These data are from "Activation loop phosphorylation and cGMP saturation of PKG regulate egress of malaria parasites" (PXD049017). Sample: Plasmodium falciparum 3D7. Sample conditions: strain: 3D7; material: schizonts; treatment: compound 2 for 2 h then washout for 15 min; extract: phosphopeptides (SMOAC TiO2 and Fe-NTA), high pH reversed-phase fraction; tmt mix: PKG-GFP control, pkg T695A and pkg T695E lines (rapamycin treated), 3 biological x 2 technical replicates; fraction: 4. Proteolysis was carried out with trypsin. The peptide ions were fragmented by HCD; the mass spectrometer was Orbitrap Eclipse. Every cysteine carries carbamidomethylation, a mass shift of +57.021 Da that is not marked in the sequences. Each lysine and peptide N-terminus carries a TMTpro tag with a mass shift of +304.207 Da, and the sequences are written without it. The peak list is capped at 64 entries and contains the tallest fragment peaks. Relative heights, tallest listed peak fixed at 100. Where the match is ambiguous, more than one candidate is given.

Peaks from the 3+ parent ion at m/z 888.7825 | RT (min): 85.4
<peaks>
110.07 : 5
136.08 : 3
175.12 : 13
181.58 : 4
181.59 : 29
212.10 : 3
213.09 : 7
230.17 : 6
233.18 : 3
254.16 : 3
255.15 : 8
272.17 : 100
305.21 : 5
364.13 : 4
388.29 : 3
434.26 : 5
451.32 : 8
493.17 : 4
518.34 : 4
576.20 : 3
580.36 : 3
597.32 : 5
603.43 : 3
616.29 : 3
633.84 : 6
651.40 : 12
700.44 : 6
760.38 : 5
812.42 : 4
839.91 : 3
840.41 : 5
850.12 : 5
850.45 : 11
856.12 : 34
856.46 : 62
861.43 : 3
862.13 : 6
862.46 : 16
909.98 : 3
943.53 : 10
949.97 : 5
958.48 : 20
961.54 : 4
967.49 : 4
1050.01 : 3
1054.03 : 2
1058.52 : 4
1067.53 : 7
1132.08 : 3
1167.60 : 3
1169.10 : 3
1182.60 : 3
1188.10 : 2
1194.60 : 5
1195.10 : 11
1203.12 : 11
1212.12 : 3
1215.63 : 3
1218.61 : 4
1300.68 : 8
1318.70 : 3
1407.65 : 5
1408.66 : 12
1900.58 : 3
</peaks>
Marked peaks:
- cleaved tag, 305.21
- y1, 451.32
- b2, 518.34
- y2, 580.36
- a3, 603.43
- y8^2+, 633.84
- y3, 651.40
- b4-98, 700.44
- y11^2+, 812.42
- p-98^3+, 856.12
- p-98^3+ iso1, 856.46
- y5-18, 862.46
- b6-98, 943.53
- b14-98^2+, 958.48
- b16-98^2+, 1058.52
- b9-98, 1300.68
Peptide call: GRLS[+79.9663]QDEIDRMVNDAEK 99%
PTMs: phosphorylation on S4
Calculated mass: 2663.3235 Da
Share of listed intensity explained: 37%
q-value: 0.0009
Order taken from the database: G1-R2, L3-D6, E7-D9, R10-D14